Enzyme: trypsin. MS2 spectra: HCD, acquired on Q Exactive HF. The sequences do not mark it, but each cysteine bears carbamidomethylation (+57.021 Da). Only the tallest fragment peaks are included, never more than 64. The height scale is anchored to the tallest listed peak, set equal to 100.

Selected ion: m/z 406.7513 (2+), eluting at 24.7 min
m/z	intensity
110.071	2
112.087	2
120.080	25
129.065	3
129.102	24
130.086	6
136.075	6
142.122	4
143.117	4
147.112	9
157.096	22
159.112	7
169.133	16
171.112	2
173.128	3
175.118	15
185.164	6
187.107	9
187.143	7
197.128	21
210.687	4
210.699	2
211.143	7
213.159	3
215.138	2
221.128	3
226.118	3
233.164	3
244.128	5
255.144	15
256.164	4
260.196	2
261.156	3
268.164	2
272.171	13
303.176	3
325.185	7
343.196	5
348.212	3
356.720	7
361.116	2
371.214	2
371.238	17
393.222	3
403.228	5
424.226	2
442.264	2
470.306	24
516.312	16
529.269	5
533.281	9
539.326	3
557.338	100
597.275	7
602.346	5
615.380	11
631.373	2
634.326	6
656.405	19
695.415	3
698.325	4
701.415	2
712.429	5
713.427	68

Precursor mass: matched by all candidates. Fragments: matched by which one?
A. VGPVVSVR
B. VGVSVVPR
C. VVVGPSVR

Selected: B, VGVSVVPR. The number of matched b and y ions is 5 for A, 11 for B and 3 for C.

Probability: 0.99
Ions assigned: 175.118: y1, 272.171: y2, 371.238: y3, 470.306: y4, 557.338: y5, 656.405: y6, 713.427: y7, 157.096: b2, 256.164: b3, 343.196: b4, 442.264: b5, 255.144: y2-17, 539.326: y5-18, 695.415: y7-18, 348.212: y7-18^2, 325.185: b4-18, 129.102: a2, 159.112: int VS-28, 169.133: int VP-28, 187.107: int VS, 197.128: int VP, 226.118: int GVS-18, 244.128: int GVS, 112.087: R-17 immonium